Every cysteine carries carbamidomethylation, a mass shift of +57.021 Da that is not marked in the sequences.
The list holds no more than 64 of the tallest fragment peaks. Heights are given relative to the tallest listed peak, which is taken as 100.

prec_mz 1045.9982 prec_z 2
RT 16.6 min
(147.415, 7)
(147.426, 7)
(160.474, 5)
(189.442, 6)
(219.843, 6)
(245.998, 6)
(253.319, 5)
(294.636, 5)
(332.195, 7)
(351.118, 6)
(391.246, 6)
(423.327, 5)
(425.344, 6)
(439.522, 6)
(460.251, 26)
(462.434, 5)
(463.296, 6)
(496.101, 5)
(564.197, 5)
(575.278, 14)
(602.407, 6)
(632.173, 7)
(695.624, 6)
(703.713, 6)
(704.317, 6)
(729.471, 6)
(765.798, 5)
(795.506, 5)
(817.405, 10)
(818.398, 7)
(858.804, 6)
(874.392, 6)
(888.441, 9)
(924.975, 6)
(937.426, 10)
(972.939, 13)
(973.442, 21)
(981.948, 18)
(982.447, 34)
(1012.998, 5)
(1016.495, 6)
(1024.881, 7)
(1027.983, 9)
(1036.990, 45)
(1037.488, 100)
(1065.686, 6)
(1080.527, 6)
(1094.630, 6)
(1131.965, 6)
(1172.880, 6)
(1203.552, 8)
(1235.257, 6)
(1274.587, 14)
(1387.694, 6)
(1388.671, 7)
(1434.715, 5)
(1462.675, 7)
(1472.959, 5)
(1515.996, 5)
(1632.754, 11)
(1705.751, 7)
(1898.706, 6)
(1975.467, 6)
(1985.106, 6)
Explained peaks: y3 at 332.20; y4 at 460.25; y5 at 575.28; y6 at 704.32; y8 at 888.44; y9 at 1016.50; y13 at 1462.68; y15 at 1705.75; y17^2 at 981.95; b7 at 817.41; b10 at 1203.55; b11 at 1274.59; b16^2 at 937.43; b17^2 at 972.94; y17-NH3^2 at 973.44; precursor-H2O^2 at 1036.99; precursor-NH3^2 at 1037.49; y17^2+i at 982.45
Possible sequences:
#1 KKEENSTEEQALEDQNAK	0.99
Modified residues: none
Chemical formula: C84H139N25O37
Mass error: +2.6 ppm
Share of listed intensity explained: 56%
Measured neutral mass: 2089.982 Da
Order not shown by the fragments: K2-E3, E4-N5, S6-T7

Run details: Sample conditions: run type: standard. Peptides were fragmented with HCD. Sample: chemically synthesised peptides.